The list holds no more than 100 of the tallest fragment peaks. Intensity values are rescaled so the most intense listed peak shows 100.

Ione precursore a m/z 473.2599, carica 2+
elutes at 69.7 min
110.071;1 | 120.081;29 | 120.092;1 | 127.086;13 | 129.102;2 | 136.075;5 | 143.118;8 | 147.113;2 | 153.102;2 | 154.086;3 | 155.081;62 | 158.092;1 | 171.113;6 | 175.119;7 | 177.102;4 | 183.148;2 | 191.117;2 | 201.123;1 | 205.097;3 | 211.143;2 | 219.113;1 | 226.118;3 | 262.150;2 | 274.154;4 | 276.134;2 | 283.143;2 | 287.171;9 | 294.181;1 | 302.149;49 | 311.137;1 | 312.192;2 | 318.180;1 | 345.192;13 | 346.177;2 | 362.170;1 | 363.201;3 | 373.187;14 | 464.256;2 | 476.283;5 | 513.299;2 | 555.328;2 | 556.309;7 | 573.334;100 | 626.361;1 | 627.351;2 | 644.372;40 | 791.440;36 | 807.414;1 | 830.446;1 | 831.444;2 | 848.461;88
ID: PGFAPLTSR
Certainty: 0.99
Formula: C43H68N12O12
Theoretical neutral mass: 944.5080 Da
Cleavages seen: 8 of 8
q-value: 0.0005
Order not fixed by the main ion series: none
Ion assignments:
120.08 Imm-F
127.09 a2
155.08 b2
158.09 y1-NH3
175.12 y1
177.10 int(GF-CO)
183.15 int(PL-CO)
191.12 int(FA-CO)
205.10 int(GF)
211.14 int(PL)
219.11 int(FA)
262.15 y2
274.15 a3
276.13 int(GFA)
287.17 y5^2
294.18 int(PLT-H2O)
302.15 b3
312.19 int(PLT)
345.19 y3-H2O
363.20 y3
373.19 b4
464.26 precursor-H2O^2
476.28 y4
555.33 y5-H2O
556.31 y5-NH3
573.33 y5
626.36 y6-H2O
627.35 y6-NH3
644.37 y6
791.44 y7
830.45 y8-H2O
848.46 y8

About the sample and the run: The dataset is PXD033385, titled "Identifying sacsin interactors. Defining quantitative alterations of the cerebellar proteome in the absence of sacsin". The study's record names Homo sapiens and Mus musculus. Protein cleavage by trypsin. Frag. method: HCD.